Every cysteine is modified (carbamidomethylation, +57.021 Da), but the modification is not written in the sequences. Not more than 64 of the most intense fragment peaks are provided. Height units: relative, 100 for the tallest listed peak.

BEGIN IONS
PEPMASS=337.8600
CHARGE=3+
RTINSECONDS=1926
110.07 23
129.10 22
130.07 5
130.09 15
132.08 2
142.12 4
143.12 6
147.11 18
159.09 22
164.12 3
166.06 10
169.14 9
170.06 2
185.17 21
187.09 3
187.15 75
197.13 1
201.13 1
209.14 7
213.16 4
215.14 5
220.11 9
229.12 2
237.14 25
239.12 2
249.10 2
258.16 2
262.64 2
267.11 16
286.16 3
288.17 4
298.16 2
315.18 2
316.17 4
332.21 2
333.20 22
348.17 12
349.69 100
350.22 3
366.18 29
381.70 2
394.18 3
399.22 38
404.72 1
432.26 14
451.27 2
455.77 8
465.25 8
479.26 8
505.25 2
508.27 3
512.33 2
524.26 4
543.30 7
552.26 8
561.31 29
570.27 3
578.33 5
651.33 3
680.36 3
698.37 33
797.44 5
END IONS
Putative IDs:
1) TLVHEVWK [confident]
Mods: none
Monoisotopic mass: 1010.5549 Da
Error: +3.2 ppm
Bonds covered: 7 of 7
Protein match: Protein-glutamine gamma-glutamyltransferase E (TGM3, Q08188)
Neutral mass: 1010.558 Da
Order not shown by the fragments: none
What each peak is: H immonium = 110.07, y1-H2O = 129.10, y1-NH3 = 130.09, y1 = 147.11, W immonium = 159.09, internal LV-CO = 185.17, a2 = 187.15, b2-H2O = 197.13, internal EV-CO = 201.13, internal VH-CO = 209.14, internal LV = 213.16, b2 = 215.14, internal EV = 229.12, internal VH = 237.14, internal HE-CO = 239.12, internal HE-H2O = 249.10, internal VW-CO = 258.16, internal HE = 267.11, internal VW = 286.16, y2-H2O = 315.18, y2-NH3 = 316.17, y2 = 333.20, internal VHE-H2O = 348.17, y5^2 = 349.69, internal LVH = 350.22, internal VHE = 366.18, y6^2 = 399.22, y3 = 432.26, b4 = 451.27, y7^2 = 455.77, internal VHEV = 465.25, internal LVHE = 479.26, y4-H2O = 543.30, internal HEVW = 552.26, y4 = 561.31, y5-H2O = 680.36, y5 = 698.37, y6 = 797.44

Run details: The sample was sourced from Homo sapiens. Fragmentation was carried out by HCD.